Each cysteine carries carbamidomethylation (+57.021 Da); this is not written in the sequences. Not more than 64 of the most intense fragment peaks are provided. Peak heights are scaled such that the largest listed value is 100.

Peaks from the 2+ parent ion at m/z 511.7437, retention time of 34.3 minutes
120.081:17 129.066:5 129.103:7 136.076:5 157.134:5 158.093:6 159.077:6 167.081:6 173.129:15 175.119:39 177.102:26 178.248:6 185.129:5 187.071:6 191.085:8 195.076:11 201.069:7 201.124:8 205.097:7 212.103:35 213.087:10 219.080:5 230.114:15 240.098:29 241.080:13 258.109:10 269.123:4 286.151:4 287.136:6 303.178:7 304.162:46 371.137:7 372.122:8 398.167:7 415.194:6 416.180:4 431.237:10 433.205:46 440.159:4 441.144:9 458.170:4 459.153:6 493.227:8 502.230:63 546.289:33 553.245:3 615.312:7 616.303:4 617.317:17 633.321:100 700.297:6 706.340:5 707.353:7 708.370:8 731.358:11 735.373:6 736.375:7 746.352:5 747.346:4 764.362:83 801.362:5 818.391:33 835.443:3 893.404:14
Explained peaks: {"175.12": "y1", "303.18": "y2", "431.24": "y3", "617.32": "y4", "731.36": "y5", "818.39": "y6", "205.10": "b2", "158.09": "y1-NH3", "286.15": "y2-NH3", "801.36": "y6-NH3", "177.10": "a2", "120.08": "immonium F"}
Peptide: GFSNWQQR
Certainty: confident
PTMs: none
Elemental formula: C45H63N15O13
Calculated monoisotopic mass: 1021.4730 Da
Cleavages seen: 6 of 7
Species: Moorella thermoacetica
Precursor neutral mass: 1021.473 Da
Stretches of unproven order: G1-F2

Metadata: In terms of species, the sample is from Moorella thermoacetica ATCC 39073. Conditions of this sample: strain: ATCC 39073. Digested with trypsin. Instrument = Orbitrap Fusion Lumos; fragmentation = HCD.